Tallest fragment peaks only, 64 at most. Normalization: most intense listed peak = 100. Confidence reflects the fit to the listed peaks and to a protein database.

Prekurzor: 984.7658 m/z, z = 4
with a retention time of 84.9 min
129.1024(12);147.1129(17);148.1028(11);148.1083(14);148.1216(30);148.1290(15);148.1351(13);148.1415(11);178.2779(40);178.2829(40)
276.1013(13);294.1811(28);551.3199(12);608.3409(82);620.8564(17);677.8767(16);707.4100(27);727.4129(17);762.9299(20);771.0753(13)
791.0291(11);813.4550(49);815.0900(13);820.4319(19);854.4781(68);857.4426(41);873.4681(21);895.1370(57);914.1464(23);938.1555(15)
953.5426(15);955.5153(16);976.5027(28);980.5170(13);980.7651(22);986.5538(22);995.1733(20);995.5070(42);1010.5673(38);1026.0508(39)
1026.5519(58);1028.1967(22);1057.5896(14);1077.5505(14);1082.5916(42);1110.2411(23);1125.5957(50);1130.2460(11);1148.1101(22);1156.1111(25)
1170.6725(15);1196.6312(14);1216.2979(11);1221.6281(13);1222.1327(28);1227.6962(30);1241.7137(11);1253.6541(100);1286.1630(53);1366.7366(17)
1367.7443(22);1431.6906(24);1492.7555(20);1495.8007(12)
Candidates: {"KDGKLPVVNFAAGGVATPADAALMM[+15.9949]QLGADGVFVGSGIFK": "possible", "KDGKLPVVNFAAGGVATPADAALM[+15.9949]MQLGADGVFVGSGIFK": "possible"}
From protein: Pyridoxal 5'-phosphate synthase subunit PdxS (pdxS, P37527) | Protein's organism: Bacillus subtilis | Neutral mass: 3935.034 Da
Identified fragments under the best match: 129.1024: y_1-H2O+; 147.1129: y_1+; 276.1013: internal M[+15.9949]Q; 294.1811: y_2+; 551.3199: y_5+; 608.3409: y_6+; 620.8564: b_12++; 677.8767: b_14++; 707.4100: y_7+; 727.4129: b_15++; 762.9299: b_16++; 813.4550: b_17++; 854.4781: y_8+; 857.4426: b_26+++; 895.1370: b_27+++; 914.1464: b_28+++; 953.5426: y_9+; 980.5170: precursor-NH3++++; 980.7651: precursor-NH3++++ isotope; 995.1733: b_31+++; 995.5070: b_31+++ isotope; 1010.5673: y_10+; 1026.0508: b_22++; 1026.5519: b_22++ isotope; 1028.1967: b_32+++; 1082.5916: b_23++; 1110.2411: b_34+++; 1125.5957: y_11+; 1148.1101: b_24++; 1196.6312: y_12+; 1221.6281: b_25++; 1222.1327: b_25++ isotope; 1253.6541: y_13+; 1366.7366: y_14+; 1367.7443: y_14+ isotope

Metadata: The biological source of the sample is Bacillus subtilis subsp. subtilis str. 168. Conditions of this sample: strain: 168; material: cells, soluble proteome; treatment: in-cell crosslinking with DSSO; extract: crosslinked peptides enriched by cation exchange and size exclusion chromatography. Digestion of the proteins employed trypsin. The experiment used Orbitrap Fusion Lumos as its mass spectrometer.